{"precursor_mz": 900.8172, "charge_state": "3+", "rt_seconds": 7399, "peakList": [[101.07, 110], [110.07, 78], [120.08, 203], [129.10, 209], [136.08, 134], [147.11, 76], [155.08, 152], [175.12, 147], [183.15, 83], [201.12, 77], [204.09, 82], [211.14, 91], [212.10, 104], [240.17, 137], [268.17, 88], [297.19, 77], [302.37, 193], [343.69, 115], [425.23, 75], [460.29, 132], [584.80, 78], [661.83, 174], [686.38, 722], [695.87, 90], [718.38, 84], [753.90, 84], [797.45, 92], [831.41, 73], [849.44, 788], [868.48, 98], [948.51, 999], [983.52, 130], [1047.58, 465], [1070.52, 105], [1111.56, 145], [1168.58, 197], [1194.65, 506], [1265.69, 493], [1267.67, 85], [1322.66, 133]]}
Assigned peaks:
  175.12 y1 +R
  460.29 y4 +ALT
  686.38 y6 +PE
  343.69 y6++
  849.44 y7 +Y
  425.23 y7++
  948.51 y8 +V
  1047.58 y9 +V
  1194.65 y10 +F
  797.45 b7
  868.48 b8 +A
  983.52 b9 +D
  1111.56 b10 +Q
  1168.58 b11 +G
  584.80 b11++
  1322.66 b13 +PG
  661.83 b13++
  718.38 b14++ +I
  753.90 b15++ +A
  211.14 b2-NH3
  155.08 internal GP
  212.10 internal GPG
  268.17 internal PGI
  101.07 imm Q
  120.08 imm F
  136.08 imm Y
Best candidate: KVNIENVADQGPGIAFVVYPEALTR
Posterior probability: 99%
Formula: C122H194N32O37; Precursor error: +0.6 ppm; Bonds covered: 14 of 24; Measured neutral mass: 2699.430 Da; Residues the ladder does not order: K1-V7, P12-G13, P20-E21, A22-T24

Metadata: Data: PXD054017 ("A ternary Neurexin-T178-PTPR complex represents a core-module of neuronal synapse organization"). Species in the dataset: Mus musculus and Rattus norvegicus. The enzyme used for digestion was trypsin. Fragmentation was carried out by HCD.